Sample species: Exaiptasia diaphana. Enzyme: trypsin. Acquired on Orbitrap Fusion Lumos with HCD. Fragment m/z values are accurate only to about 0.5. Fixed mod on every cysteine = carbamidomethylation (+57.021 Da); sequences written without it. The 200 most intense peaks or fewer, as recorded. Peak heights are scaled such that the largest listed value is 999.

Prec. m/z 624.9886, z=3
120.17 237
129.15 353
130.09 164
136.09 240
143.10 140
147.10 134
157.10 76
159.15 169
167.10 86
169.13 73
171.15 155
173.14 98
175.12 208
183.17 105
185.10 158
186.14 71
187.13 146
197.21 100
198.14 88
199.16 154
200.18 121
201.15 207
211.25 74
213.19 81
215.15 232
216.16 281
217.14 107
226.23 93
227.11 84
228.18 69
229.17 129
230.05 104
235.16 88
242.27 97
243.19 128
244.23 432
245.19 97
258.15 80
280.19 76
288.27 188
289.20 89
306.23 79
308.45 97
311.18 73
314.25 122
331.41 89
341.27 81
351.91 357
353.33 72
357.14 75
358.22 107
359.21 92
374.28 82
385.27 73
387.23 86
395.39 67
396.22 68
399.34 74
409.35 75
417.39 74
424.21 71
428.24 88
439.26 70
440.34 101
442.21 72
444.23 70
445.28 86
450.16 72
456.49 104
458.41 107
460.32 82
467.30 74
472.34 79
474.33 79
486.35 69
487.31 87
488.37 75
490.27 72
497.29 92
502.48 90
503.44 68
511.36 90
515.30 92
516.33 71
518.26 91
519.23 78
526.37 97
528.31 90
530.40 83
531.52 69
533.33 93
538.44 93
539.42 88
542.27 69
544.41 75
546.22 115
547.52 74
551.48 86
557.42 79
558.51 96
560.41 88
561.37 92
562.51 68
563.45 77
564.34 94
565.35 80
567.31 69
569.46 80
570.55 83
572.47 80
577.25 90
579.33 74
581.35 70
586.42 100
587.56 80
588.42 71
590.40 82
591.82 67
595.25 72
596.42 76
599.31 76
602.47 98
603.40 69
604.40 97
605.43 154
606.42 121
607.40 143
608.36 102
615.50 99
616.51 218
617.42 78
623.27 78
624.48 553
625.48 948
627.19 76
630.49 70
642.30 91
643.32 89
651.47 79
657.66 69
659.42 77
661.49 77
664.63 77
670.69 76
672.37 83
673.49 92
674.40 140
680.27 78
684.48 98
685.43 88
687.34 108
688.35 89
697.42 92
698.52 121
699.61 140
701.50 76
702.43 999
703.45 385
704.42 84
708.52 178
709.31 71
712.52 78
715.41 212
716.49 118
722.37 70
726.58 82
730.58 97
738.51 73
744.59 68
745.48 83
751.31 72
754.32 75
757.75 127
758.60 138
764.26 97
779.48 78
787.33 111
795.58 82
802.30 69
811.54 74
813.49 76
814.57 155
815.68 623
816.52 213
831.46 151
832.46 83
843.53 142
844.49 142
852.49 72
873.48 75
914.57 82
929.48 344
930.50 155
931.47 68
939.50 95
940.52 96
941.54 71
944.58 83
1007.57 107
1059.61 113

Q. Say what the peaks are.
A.
175.12  y1
288.27  y2
518.26  y4
605.43  y5
702.43  y6
351.91  y6^2
831.46  y7
944.58  y8
1059.61  y9
530.40  y9^2
258.15  b2
715.41  b6
814.57  b7
929.48  b8
586.42  b10^2
813.49  y7-H2O
341.27  b3-H2O
599.31  b5-NH3
697.42  b6-H2O
703.45  y6 13C
716.49  b6 13C
832.46  y7 13C
930.50  b8 13C

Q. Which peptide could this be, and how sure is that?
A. (+42.01)-SKTEQVVDLEPSTELR
Conf.: 99%

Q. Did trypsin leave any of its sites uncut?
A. Cleavage did not occur after K2; the total is 1.

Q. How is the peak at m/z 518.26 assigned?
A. The signal at m/z 518.26 is annotated y4: the last 4 residues (TELR), charge 1+.

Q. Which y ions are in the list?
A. y1, y2, y4, y5, y6, y7, y8 and y9.